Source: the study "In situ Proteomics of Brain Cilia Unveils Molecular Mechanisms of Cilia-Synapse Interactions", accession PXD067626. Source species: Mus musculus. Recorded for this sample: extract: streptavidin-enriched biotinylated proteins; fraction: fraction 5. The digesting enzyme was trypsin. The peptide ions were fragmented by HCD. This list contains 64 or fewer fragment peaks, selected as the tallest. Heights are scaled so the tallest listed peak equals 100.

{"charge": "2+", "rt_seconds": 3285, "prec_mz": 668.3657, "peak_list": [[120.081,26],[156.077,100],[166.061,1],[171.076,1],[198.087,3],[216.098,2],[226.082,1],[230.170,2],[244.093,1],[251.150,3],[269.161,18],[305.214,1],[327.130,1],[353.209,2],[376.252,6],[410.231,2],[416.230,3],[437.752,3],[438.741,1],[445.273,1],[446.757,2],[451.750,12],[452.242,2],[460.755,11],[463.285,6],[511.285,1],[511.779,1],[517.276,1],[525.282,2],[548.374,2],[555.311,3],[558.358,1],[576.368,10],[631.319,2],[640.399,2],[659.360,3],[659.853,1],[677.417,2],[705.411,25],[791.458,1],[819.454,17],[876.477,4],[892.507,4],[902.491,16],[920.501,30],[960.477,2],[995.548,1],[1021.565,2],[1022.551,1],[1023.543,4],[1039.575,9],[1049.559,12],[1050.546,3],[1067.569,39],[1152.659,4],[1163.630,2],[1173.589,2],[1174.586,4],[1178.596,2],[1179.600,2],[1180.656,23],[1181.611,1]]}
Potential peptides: {"(tmtpro)-ASLENTFIH": "99%"}
Calculated monoisotopic mass: 1334.7155 Da; Bond coverage: 8 of 8; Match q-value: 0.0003; Species: Mus musculus; Residues whose order the peaks leave open: none
Explained peaks:
- immonium F, 120.081
- y1, 156.077
- int(NT-H2O), 198.087
- int(NT), 216.098
- int(EN-H2O), 226.082
- int(EN), 244.093
- y2-H2O, 251.150
- y2, 269.161
- whole tag, 305.214
- b1, 376.252
- y3, 416.230
- b2-H2O, 445.273
- b2, 463.285
- y4, 517.276
- a3, 548.374
- b3-H2O, 558.358
- b3, 576.368
- y5, 631.319
- prec-H2O++, 659.360
- prec-NH3++, 659.853
- a4, 677.417
- b4, 705.411
- a5, 791.458
- b5, 819.454
- a6, 892.507
- b6-H2O, 902.491
- b6, 920.501
- y8, 960.477
- a7, 1039.575
- b7-H2O, 1049.559
- b7-NH3, 1050.546
- b7, 1067.569
- a8, 1152.659
- b8-NH3, 1163.630
- b8, 1180.656